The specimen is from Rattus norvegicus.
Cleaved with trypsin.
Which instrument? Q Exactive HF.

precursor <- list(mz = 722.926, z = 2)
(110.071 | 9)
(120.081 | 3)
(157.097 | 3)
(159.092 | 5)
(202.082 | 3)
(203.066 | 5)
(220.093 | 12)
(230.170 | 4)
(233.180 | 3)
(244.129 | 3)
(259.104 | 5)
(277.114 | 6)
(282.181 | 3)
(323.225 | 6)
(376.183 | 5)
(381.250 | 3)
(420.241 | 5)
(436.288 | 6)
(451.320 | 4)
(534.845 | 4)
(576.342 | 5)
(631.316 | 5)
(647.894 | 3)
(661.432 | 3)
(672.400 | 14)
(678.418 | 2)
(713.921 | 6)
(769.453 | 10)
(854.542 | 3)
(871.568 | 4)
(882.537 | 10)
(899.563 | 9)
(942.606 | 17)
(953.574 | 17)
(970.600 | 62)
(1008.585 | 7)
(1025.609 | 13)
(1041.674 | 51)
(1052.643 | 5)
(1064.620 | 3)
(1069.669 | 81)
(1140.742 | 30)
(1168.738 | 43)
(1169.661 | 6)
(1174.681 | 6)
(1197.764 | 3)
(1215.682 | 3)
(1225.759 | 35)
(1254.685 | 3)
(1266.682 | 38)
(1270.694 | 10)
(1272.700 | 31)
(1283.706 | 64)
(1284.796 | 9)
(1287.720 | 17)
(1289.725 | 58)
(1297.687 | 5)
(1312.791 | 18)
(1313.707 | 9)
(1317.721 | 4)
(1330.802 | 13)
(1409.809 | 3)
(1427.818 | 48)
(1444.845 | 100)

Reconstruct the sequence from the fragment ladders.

For precursor m/z 722.926 and charge 2+: neutral mass 1443.837 Da.

y-ion series, C-terminus onward, starting at 19.018 (water plus a proton):
y2 220.093: +201.075 = a gap that may be N + S (this step gives no order)
y3 277.114: +57.021 = G
y4 376.183: +99.069 = V
y? 1025.609: +649.426 = a stretch that the mass alone does not identify
What remains between the final y ion and the whole peptide (MH+)? 419.24 = D with the terminal +304.21

From a start of one proton (1.007), the b ions read from the N-terminal end:
b1 420.241: +419.234 = D with the terminal +304.21
b2 576.342: +156.101 = R
b? 899.563: +323.221 = a stretch that the mass alone does not identify
b? 970.600: +71.037 = A
b? 1069.669: +99.069 = V
b? 1168.738: +99.069 = V
b? 1225.759: +57.021 = G
b? 1312.791: +87.032 = S
Remainder from the last b ion to MH+ minus water: 114.04 = N

Result: [TMTpro]-DR{323.221}AVVGSN, incomplete where a mass is shown.

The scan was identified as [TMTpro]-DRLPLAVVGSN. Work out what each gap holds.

- LPL: calculated 323.221, observed 323.221
The peptide's calculated mass is 1443.837 Da.

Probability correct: 99%
Annotated peaks: 202.08 (y2-18); 203.07 (y2-17); 220.09 (y2); 244.13 (VGS internal); 259.10 (y3-18); 277.11 (y3); 282.18 (PLA internal); 376.18 (y4); 381.25 (PLAV internal); 420.24 (b1); 576.34 (b2); 647.89 (b10-18^2); 661.43 (a3); 672.40 (b3-17); 713.92 (prec-18^2); 769.45 (b4-17); 871.57 (a5); 882.54 (b5-17); 899.56 (b5); 942.61 (a6); 953.57 (b6-17); 970.60 (b6); 1008.59 (y10-17); 1025.61 (y10); 1041.67 (a7); 1052.64 (b7-17); 1069.67 (b7); 1140.74 (a8); 1168.74 (b8); 1197.76 (a9); 1225.76 (b9); 1284.80 (a10); 1312.79 (b10); 1444.85 (prec)